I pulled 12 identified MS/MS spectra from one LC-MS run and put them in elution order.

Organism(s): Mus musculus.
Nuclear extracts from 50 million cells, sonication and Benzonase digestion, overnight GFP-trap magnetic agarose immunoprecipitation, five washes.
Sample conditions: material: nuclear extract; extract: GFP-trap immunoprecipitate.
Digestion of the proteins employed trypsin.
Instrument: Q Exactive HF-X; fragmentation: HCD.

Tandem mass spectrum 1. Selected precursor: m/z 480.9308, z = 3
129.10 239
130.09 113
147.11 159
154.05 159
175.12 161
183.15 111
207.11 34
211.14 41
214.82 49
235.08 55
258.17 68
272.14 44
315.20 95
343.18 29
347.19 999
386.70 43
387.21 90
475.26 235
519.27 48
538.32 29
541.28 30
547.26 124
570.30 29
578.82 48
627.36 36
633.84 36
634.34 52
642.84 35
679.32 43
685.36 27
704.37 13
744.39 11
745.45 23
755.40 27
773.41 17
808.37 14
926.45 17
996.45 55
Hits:
#1 QRQQQQEALRR [confident, 99%]
Annotated peaks: y1 at 175.12, b3++ at 207.11, y4++ at 258.17, parent-NH3+++ at 475.26, b4 at 541.28, y9-NH3++ at 570.30, y9++ at 578.82, y5-NH3 at 627.36, b10++ at 633.84, b10++ isotope at 634.34, b7 at 926.45

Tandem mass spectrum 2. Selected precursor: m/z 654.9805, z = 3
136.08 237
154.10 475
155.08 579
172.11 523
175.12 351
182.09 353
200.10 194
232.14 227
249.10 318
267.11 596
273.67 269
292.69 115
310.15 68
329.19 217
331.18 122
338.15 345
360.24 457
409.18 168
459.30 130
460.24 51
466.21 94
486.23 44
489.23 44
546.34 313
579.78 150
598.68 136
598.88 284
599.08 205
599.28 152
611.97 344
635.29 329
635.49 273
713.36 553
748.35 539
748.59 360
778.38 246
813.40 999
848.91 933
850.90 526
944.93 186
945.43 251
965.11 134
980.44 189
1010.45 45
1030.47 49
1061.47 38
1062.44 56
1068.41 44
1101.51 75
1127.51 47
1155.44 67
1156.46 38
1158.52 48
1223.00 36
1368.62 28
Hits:
#1 [+42.0106]-SHAAEPARDAVEASAEGPR [probable, 90%]
Annotated peaks: y1 at 175.12, b2-H2O at 249.10, b2 at 267.11, a3 at 310.15, y3 at 329.19, b3 at 338.15, b4 at 409.18, b9++ at 489.23, y6-NH3 at 599.28, y18+++ at 611.97, y14++ at 713.36, y16++ at 813.40, y17++ at 848.91, b10-H2O at 1030.47, y11 at 1101.51

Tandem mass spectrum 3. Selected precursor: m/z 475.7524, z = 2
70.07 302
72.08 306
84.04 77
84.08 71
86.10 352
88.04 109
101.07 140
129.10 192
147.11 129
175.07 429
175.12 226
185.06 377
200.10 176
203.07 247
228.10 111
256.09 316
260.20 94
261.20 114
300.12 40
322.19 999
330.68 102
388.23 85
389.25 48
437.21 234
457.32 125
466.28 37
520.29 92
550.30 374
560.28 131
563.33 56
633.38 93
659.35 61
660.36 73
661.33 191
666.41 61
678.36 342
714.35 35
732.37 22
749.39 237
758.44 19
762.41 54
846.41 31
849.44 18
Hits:
#1 TSELMTLR [probable, 90%]
Annotated peaks: imm. E-H2O at 84.04, imm. L/I at 86.10, y1 at 175.12, b3-H2O at 300.12, y3 at 389.25, y4 at 520.29, y5 at 633.38, y6 at 762.41, y7 at 849.44
Probably co-isolated: DSAQLDFR (2+, m/z 476.23): b2 at 203.07, y2 at 322.19, y3 at 437.21, y4 at 550.30, y5 at 678.36, y6 at 749.39

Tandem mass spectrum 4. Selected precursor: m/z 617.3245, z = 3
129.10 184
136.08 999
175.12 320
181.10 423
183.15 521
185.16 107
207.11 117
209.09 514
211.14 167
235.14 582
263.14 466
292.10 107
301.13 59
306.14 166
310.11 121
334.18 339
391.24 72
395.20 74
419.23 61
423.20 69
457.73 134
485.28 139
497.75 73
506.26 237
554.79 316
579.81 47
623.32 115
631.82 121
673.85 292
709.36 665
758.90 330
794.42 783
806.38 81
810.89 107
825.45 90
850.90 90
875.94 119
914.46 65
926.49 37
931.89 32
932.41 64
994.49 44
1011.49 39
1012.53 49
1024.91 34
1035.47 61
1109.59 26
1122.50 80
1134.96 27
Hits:
#1 VYAVATSTNTPCTRIPR [confident, 99%]
Annotated peaks: imm. Y at 136.08, y1 at 175.12, internal IP-CO at 183.15, internal IP at 211.14, a2 at 235.14, b2 at 263.14, b3 at 334.18, y11++ at 623.32, y12++ at 673.85, y13++ at 709.36, y14++ at 758.90, y15++ at 794.42, y8-NH3 at 926.49

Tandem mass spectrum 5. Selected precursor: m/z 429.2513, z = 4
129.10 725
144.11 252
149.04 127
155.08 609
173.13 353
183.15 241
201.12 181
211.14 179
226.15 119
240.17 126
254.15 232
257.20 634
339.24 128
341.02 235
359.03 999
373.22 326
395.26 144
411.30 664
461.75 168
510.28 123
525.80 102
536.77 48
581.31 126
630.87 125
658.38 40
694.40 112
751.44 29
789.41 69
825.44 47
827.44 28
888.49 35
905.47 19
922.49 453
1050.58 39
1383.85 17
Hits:
#1 LSPGVPLKPMLAHPTR [confident, 99%]
Annotated peaks: a2 at 173.13, b2 at 201.12, internal PGV at 254.15, internal PLK at 339.24, y3 at 373.22, y8++ at 461.75, y4 at 510.28, y9++ at 525.80, y5 at 581.31, y11++ at 630.87, y6 at 694.40, y7 at 825.44, y8-NH3 at 905.47, y8 at 922.49, y9 at 1050.58

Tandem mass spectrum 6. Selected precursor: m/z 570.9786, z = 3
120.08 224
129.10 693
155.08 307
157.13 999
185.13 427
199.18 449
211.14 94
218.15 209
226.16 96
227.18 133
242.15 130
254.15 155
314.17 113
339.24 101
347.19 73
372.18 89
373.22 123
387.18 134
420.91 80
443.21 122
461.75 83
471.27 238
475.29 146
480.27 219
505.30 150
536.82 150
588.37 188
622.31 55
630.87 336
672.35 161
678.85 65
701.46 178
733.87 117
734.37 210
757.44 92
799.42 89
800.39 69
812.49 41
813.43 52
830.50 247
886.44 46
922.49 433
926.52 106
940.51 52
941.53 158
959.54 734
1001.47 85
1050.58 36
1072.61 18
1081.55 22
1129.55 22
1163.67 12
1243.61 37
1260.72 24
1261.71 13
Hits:
#1 ILQINKDDVTALHCK [confident, 99%]
Annotated peaks: y1-H2O at 129.10, a2 at 199.18, b2 at 227.18, y3 at 387.18, b8-H2O++ at 461.75, y11++ at 622.31, y6 at 672.35, y12++ at 678.85, y13-H2O++ at 733.87, y13-NH3++ at 734.37, y14++ at 799.42, y8 at 886.44, b8-H2O at 922.49, b8 at 940.51, y9 at 1001.47, y11 at 1243.61

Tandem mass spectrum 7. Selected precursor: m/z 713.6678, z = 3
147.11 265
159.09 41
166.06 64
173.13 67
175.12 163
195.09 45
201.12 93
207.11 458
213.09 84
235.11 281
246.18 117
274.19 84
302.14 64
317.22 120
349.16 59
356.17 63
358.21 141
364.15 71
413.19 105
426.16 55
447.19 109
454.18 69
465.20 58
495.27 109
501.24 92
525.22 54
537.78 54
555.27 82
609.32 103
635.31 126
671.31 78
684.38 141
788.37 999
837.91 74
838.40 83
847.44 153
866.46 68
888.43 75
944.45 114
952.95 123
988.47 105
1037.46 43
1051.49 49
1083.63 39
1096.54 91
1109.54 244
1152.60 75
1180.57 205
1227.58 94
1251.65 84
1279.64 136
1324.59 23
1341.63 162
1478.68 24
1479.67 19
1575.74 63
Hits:
#1 YAETVPHNMTEKEFWTR [confident, 99%]
Annotated peaks: imm. W at 159.09, internal TV-CO at 173.13, y1 at 175.12, internal TV at 201.12, a2 at 207.11, b2 at 235.11, internal AET at 302.14, internal PHN at 349.16, b3 at 364.15, b4-H2O at 447.19, b4 at 465.20, y4 at 609.32, y10++ at 671.31, y12++ at 788.37, y13++ at 837.91, y13++ isotope at 838.40, y6 at 866.46, y14++ at 888.43, y15-NH3++ at 944.45, y15++ at 952.95, y16++ at 988.47, y8 at 1096.54, y9 at 1227.58, y10-NH3 at 1324.59, y10 at 1341.63, y11 at 1478.68, y12 at 1575.74
Probably co-isolated: RAQLSQYFDAVK (2+, m/z 713.38): y1 at 147.11, y2 at 246.18, y3 at 317.22, b6 at 684.38, b7 at 847.44, b9 at 1109.54, b10 at 1180.57, b11 at 1279.64

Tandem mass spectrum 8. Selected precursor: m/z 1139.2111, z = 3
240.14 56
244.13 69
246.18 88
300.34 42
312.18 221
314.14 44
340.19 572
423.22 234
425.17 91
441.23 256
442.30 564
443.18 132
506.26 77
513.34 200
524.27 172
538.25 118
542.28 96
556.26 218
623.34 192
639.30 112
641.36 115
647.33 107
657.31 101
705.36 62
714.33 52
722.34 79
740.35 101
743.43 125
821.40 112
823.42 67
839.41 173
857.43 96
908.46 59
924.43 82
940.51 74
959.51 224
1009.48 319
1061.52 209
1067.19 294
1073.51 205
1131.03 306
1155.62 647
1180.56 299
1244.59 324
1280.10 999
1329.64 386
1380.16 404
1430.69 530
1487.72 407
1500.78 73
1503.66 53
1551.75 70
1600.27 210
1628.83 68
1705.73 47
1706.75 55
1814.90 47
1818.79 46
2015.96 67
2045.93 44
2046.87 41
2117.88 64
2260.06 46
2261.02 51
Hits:
#1 SEPELTTVAEVDESNGEEKSEPVSETEAPVVK [confident, 99%]
Annotated peaks: y2 at 246.18, b3 at 314.14, internal PEL at 340.19, b4-H2O at 425.17, internal PELT at 441.23, y4 at 442.30, b4 at 443.18, y5 at 513.34, b5-H2O at 538.25, internal PELTT at 542.28, b5 at 556.26, b6-H2O at 639.30, b6 at 657.31, b7-H2O at 740.35, y7 at 743.43, b8-H2O at 839.41, b8 at 857.43, y9 at 959.51, y30+++ at 1067.19, y11 at 1155.62, y23++ at 1244.59, y24++ at 1280.10, y25++ at 1329.64, y26++ at 1380.16, y27++ at 1430.69, y29++ at 1551.75, y30++ at 1600.27, y15 at 1628.83, y17 at 1814.90, y19 at 2015.96, y21 at 2260.06, b21 at 2261.02

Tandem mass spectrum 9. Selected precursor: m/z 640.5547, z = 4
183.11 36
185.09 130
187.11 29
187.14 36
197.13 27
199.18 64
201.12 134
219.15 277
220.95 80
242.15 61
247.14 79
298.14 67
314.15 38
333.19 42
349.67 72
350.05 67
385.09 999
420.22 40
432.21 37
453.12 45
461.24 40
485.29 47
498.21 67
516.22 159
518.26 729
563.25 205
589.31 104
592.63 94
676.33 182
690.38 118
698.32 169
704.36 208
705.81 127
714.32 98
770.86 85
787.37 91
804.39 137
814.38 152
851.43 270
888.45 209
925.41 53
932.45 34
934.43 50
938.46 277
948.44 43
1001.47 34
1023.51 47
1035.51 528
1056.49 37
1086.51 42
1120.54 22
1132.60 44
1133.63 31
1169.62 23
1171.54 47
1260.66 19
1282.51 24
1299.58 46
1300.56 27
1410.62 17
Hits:
#1 KSSEMLQQSLQQDYDRAMSWK [confident, 99%]
Annotated peaks: y2 at 333.19, y3 at 420.22, b4 at 432.21, b5 at 563.25, b6 at 676.33, y11-NH3++ at 705.81, y11++ at 714.32, y12++ at 770.86, b7-NH3 at 787.37, b7 at 804.39, y13++ at 814.38, b8 at 932.45, b9-H2O at 1001.47, y8 at 1056.49, y10 at 1299.58, y11-NH3 at 1410.62
Probably co-isolated: HSGSFLSAPAEFAQENKAPFEAVK (4+, m/z 641.32): b5 at 516.22, y6 at 690.38, y10 at 1132.60, y11 at 1260.66

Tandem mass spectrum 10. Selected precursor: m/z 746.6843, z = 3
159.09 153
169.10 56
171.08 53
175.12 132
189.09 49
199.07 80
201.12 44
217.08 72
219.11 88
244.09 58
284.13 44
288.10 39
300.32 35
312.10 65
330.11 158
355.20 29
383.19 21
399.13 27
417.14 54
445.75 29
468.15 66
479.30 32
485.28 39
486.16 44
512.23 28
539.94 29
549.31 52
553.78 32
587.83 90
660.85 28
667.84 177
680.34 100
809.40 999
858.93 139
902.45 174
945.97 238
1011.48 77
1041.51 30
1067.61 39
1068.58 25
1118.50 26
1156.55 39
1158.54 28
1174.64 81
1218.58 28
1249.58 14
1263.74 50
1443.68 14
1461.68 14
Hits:
#1 ESMSSVPADVETDESVLMRR [probable, 90%]
Annotated peaks: internal PA at 169.10, y1 at 175.12, a2 at 189.09, b2-H2O at 199.07, b2 at 217.08, internal PAD at 284.13, b3-H2O at 330.11, internal SVPA at 355.20, internal VPAD at 383.19, b4-H2O at 417.14, y7++ at 445.75, y9++ at 553.78, y11++ at 667.84, y14++ at 809.40, y15++ at 858.93, y16++ at 902.45, y17++ at 945.97, y18++ at 1011.48, y10-NH3 at 1218.58

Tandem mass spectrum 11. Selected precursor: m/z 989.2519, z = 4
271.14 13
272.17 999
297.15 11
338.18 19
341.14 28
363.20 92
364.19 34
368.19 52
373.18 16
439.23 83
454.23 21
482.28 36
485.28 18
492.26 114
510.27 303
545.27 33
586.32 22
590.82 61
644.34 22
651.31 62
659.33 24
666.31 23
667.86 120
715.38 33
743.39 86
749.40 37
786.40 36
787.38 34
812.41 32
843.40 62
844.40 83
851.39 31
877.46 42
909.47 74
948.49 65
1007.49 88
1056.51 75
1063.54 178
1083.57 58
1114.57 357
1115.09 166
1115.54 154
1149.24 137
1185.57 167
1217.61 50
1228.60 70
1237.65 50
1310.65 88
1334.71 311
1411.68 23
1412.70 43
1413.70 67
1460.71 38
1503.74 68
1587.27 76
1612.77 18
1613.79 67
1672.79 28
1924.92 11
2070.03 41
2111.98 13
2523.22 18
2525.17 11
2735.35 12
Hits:
#1 FSKFPAAQAPDPNEIPKIETDHWPGPPSLAAVGTDPR [probable, 90%]
Annotated peaks: internal AAQ at 271.14, y2 at 272.17, internal QAP at 297.15, internal PNE at 341.14, b3 at 363.20, internal PAAQ at 368.19, b8++ at 439.23, internal PNEI at 454.23, a4 at 482.28, b4-H2O at 492.26, b4 at 510.27, y5 at 545.27, y12++ at 590.82, y6 at 644.34, internal PDPNEI at 666.31, y14++ at 667.86, y7 at 715.38, b7 at 749.40, y8 at 786.40, b8 at 877.46, b9 at 948.49, y11 at 1083.57, b22++ at 1217.61, y13 at 1237.65, b23++ at 1310.65, y14 at 1334.71, y28++ at 1503.74, b15 at 1613.79

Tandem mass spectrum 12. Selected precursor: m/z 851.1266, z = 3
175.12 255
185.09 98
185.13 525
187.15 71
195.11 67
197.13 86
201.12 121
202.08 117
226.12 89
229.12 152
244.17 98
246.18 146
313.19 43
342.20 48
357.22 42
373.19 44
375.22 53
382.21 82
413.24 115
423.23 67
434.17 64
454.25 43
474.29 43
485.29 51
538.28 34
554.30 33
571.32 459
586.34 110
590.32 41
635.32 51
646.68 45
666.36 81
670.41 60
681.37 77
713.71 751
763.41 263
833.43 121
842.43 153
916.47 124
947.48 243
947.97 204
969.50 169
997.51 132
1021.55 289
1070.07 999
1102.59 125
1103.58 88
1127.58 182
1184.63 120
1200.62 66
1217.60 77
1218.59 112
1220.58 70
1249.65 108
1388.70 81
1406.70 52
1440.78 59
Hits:
#1 ALLDPPLDLNSDRSTSVSPVVEVK [probable, 90%]
Annotated peaks: b2 at 185.13, y2 at 246.18, internal LLD at 342.20, y3-H2O at 357.22, y3 at 375.22, b4 at 413.24, internal LDPP at 423.23, y4 at 474.29, y6 at 670.41, y17++ at 916.47, y19++ at 1021.55, y20++ at 1070.07, y21++ at 1127.58